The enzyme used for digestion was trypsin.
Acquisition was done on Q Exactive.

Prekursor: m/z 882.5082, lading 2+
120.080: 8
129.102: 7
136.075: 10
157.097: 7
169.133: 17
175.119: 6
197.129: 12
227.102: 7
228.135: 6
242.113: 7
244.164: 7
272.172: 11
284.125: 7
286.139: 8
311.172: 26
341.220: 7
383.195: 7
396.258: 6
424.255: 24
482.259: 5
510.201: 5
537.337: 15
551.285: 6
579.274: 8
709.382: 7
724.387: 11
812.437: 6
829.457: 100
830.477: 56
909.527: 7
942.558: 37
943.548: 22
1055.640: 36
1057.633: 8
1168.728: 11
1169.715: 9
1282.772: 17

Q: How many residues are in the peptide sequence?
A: A total of 16 residues.

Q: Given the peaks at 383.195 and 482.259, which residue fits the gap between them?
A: Here the gap is 99.064, a match for valine (V) with its residue mass of 99.068.

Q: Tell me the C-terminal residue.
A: Arginine, symbol R.

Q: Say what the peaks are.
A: 175.119 = y1, 272.172 = y2, 829.457 = y7, 942.558 = y8, 1055.640 = y9, 1168.728 = y10, 1282.772 = y11, 157.097 = b2, 286.139 = b3, 383.195 = b4, 482.259 = b5, 709.382 = b7, 812.437 = y7-NH3, 579.274 = b6-NH3, 129.102 = a2, 169.133 = int. PV-CO, 197.129 = int. PV, 227.102 = int. EP, 228.135 = int. NL, 284.125 = int. GEP, 311.172 = int. PVN, 341.220 = int. NLL, 424.255 = int. PVNL, 537.337 = int. PVNLL, 120.080 = imm. F

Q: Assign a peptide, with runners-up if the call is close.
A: VGEPVNLLIPFQGKPR [almost certain]

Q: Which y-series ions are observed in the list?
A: y1, y2, y7, y8, y9, y10 and y11.